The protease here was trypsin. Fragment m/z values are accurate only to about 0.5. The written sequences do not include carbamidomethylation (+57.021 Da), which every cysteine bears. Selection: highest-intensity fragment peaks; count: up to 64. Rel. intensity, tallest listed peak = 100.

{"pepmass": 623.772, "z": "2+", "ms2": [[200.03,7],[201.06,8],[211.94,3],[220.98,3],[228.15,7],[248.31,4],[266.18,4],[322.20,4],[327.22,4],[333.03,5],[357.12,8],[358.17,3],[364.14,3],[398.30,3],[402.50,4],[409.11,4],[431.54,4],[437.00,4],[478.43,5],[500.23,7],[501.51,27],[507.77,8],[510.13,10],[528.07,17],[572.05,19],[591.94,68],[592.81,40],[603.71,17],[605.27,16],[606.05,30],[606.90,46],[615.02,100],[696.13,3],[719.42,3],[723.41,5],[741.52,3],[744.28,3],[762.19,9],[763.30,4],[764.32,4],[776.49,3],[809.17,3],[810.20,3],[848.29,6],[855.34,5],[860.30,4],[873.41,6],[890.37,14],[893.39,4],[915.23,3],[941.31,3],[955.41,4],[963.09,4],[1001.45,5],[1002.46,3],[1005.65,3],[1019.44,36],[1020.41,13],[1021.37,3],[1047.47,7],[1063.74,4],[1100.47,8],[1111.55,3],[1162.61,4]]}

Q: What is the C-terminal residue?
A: That is lysine (K).

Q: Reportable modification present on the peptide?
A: Yes, the following: oxidation on M5.

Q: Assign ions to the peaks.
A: 500.23 (y4); 762.19 (y6); 890.37 (y7); 1019.44 (y8); 510.13 (y8(2+)); 228.15 (b2); 357.12 (b3); 848.29 (b7); 1100.47 (b9); 266.18 (y2-H2O); 744.28 (y6-H2O); 873.41 (y7-NH3); 1001.45 (y8-H2O); 615.02 (prec-H2O(2+)); 763.30 (y6 M+1); 1020.41 (y8 M+1)

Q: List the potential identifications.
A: NIEQM[Oxidation]DTDHK
Confidence: firm, 99%

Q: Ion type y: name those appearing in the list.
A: y4, y6, y7 and y8.

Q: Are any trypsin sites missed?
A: Count: 0.